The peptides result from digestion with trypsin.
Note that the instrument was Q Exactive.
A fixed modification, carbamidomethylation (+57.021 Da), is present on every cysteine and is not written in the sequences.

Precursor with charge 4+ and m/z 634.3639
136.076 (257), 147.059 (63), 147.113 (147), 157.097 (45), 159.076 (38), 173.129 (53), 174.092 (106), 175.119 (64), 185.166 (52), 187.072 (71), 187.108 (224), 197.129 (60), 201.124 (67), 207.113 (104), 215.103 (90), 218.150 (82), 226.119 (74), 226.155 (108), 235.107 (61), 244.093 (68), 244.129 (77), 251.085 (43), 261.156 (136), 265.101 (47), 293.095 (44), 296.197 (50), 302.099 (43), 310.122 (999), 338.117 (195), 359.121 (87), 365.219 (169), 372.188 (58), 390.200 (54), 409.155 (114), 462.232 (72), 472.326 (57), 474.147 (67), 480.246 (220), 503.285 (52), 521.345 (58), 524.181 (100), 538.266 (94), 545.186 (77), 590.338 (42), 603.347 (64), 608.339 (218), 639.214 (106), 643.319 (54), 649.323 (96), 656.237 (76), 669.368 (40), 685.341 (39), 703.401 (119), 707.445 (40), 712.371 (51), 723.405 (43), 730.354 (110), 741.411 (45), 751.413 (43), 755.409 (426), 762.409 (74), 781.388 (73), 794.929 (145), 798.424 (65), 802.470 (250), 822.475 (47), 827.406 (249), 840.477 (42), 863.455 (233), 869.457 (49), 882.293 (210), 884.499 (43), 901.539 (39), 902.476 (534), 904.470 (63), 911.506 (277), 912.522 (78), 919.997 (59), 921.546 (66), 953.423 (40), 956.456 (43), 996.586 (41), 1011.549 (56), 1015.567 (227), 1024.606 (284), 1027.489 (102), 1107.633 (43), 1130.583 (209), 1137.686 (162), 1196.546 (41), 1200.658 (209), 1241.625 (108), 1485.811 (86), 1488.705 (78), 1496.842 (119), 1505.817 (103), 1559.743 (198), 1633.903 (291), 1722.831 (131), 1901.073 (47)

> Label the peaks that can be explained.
{"147.113": "y1", "261.156": "y2", "390.200": "y3", "503.285": "y4", "703.401": "y6", "802.470": "y7", "901.539": "y8", "1485.811": "y13", "215.103": "b2", "723.405": "b7", "822.475": "b8", "921.546": "b9", "1496.842": "b14", "1633.903": "b15", "244.129": "y2-NH3", "372.188": "y3-H2O", "1901.073": "b18-H2O", "187.108": "a2", "136.076": "Y immonium"}

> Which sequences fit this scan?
{"DVSPKPVVVKYGLNHVVSLIENK": 0.99}

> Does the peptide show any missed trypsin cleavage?
1 missed, following K10.

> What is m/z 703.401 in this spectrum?
m/z 703.401 is y6: the last 6 residues (SLIENK), charge 1+.

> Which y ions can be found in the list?
y1, y2, y3, y4, y6, y7, y8 and y13.